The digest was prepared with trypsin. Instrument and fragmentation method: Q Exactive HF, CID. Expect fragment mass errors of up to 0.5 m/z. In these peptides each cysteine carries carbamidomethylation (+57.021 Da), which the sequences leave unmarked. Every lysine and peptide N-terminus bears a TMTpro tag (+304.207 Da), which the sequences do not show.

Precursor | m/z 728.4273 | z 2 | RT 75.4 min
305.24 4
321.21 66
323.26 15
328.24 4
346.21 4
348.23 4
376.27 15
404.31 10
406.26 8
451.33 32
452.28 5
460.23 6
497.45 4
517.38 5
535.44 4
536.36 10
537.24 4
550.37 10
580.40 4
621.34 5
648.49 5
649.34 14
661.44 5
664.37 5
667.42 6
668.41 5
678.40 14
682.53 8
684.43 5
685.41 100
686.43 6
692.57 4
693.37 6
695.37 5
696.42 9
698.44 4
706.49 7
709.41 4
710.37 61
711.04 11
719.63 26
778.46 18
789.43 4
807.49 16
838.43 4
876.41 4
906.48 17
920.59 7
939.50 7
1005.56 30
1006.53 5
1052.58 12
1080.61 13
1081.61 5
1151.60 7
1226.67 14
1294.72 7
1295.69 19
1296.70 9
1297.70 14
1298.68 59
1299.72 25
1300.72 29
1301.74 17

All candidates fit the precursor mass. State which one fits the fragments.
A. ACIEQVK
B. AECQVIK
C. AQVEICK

The peptide is ACIEQVK (A).

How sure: confident, 99%
Matched peaks: 348.23 is a1 | 376.27 is b1 | 404.31 is y4++ | 451.33 is y1 | 452.28 is y1 isotope | 536.36 is b2 | 537.24 is b2 isotope | 550.37 is y2 | 621.34 is a3 | 649.34 is b3 | 661.44 is y3-NH3 | 678.40 is y3 | 719.63 is precursor-H2O++ | 778.46 is b4 | 789.43 is y4-H2O | 807.49 is y4 | 906.48 is b5 | 920.59 is y5 | 1005.56 is b6 | 1006.53 is b6 isotope | 1080.61 is y6 | 1081.61 is y6 isotope